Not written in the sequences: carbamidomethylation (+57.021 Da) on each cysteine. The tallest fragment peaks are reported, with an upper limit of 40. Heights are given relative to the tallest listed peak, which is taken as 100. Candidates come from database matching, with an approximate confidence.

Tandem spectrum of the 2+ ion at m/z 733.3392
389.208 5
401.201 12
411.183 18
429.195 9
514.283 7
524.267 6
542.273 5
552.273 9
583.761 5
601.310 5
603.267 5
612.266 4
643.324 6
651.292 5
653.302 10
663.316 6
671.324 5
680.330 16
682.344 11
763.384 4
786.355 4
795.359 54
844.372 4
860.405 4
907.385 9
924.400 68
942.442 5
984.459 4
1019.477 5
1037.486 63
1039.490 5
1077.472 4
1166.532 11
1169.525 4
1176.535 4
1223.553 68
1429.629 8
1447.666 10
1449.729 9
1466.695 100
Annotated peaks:
  1223.553 y10
  924.400 y7
  1037.486 y8
  795.359 y6
  411.183 b4-18
  680.330 y5
  401.201 a4
  1166.532 y9
  653.302 b6-18
  552.273 y4
  429.195 b4
  907.385 y7-17
  514.283 a5
  524.267 b5-18
  663.316 y5-17
  643.324 a6
  389.208 y3
  583.761 y9(2+)
  603.267 y10-18(2+)
  542.273 b5
  1019.477 y8-18
  671.324 b6
  612.266 y10(2+)
  786.355 b7
  1077.472 b9
  1176.535 b10
Ranked matches:
* EIGELEDQYVDR - 99%
Molecular formula: C62H96N16O25; Monoisotopic mass: 1464.6733 Da; Precursor error: -6.4 ppm; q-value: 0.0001; Taxon: Periconia digitata; Observed mass: 1464.664 Da; Cleavage: one end was not made by the enzyme

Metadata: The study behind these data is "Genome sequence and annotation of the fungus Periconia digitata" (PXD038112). The biological source of the sample is Periconia digitata. The sample: strain: Y3 (CNCM I-4278); material: mycelium. Digest: trypsin. Instrument | timsTOF Pro.